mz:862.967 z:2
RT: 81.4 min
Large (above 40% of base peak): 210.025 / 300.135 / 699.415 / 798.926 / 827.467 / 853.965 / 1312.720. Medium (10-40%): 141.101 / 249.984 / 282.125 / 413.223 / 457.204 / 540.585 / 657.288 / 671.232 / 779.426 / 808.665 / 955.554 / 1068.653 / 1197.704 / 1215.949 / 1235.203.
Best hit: APMIDELQKPLRGEK
Probability correct: 90%
Modifications: none; Chemical formula: C75H129N21O23S; Calculated mass: 1723.9291 Da; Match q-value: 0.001
Peak annotations: 699.415 y6+, 955.554 y8+, 1068.653 y9+, 1197.704 y10+, 1312.720 y11+, 827.467 y14++, 300.135 b3+, 413.223 b4+, 657.288 b6+, 282.125 b3-H2O+, 141.101 a2+, 853.965 precursor-H2O++

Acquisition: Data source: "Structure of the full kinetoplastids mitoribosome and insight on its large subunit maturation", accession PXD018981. The study covers Leishmania tarentolae and Trypanosoma cruzi cruzi. Proteins were cut into peptides with trypsin. Recorded on Q Exactive.